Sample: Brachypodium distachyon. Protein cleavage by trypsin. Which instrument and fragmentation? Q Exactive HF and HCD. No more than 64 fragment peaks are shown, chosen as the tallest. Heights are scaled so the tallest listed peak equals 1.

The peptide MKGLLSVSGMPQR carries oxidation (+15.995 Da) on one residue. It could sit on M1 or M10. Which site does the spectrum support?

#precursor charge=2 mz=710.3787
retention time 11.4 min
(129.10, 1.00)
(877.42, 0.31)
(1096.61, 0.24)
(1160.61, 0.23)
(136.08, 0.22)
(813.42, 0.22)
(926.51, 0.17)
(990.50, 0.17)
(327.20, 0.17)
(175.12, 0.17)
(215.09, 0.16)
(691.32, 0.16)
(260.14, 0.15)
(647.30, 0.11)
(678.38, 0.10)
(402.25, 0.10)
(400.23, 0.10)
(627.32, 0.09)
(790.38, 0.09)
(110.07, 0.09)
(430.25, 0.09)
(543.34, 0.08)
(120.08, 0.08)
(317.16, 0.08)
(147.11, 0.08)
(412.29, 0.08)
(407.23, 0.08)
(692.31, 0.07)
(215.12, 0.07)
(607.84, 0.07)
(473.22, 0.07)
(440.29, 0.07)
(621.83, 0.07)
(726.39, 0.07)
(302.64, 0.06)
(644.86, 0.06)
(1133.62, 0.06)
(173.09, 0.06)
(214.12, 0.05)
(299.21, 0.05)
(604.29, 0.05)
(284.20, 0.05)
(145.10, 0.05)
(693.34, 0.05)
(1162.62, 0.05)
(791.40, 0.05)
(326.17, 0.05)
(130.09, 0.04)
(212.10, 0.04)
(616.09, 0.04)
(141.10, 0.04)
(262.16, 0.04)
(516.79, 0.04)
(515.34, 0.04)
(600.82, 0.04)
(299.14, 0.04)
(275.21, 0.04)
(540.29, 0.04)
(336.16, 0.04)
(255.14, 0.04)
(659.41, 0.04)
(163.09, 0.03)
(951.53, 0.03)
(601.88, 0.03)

Checked against y8 at 877.42, y9 at 990.50 and y11 at 1160.61: M10 fits, no fit for M1. The modification lies on M10, hence MKGLLSVSGM[Oxidation]PQR.

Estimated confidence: almost certain, 99%
What each peak is: 877.42 y8, 1096.61 y11-CH4SO, 1160.61 y11, 813.42 y8-CH4SO, 926.51 y9-CH4SO, 990.50 y9, 175.12 y1, 691.32 y6, 260.14 b2, 678.38 p-CH4SO++, 402.25 a4, 400.23 y3, 627.32 y6-CH4SO, 790.38 y7, 430.25 b4, 543.34 b5, 317.16 b3, 412.29 int KGLL, 726.39 y7-CH4SO, 644.86 y12++, 299.21 int KGL, 604.29 y5, 284.20 int GLL, 515.34 a5, 540.29 y5-CH4SO